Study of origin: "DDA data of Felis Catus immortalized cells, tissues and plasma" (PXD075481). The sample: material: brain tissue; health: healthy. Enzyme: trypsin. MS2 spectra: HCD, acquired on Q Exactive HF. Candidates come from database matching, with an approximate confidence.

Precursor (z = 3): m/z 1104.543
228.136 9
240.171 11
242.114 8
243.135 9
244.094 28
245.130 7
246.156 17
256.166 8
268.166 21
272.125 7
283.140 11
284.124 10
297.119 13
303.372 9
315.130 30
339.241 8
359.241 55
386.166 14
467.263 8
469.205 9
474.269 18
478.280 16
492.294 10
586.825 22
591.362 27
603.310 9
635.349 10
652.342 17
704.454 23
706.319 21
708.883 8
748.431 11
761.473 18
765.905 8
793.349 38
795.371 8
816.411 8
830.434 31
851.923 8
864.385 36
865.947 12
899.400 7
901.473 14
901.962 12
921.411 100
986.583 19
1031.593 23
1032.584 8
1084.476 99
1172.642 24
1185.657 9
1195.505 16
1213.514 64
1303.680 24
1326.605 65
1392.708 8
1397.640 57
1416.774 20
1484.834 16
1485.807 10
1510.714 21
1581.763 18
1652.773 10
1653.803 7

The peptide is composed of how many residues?
Length: 33 residues.

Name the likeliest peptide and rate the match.
VLGAHILGPGAGEMINEAALALEYGASCEDIAR
Estimated probability: 99%

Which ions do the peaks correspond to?
246.156 y2 | 359.241 y3 | 474.269 y4 | 603.310 y5 | 706.319 y6 | 793.349 y7 | 864.385 y8 | 921.411 y9 | 1084.476 y10 | 1213.514 y11 | 1326.605 y12 | 1397.640 y13 | 1510.714 y14 | 1581.763 y15 | 1652.773 y16 | 478.280 b5 | 591.362 b6 | 704.454 b7 | 761.473 b8 | 986.583 b11 | 1172.642 b13 | 586.825 b13++ | 1303.680 b14 | 652.342 b14++ | 1416.774 b15 | 708.883 b15++ | 765.905 b16++ | 830.434 b17++ | 865.947 b18++ | 901.473 b19++ | 1195.505 y11-H2O | 228.136 int. IN | 243.135 int. LE | 244.094 int. NE | 245.130 int. MI | 256.166 int. AAL | 268.166 int. LGP | 272.125 int. EAA | 283.140 int. GPGA | 297.119 int. NEA-H2O | 315.130 int. NEA | 386.166 int. NEAA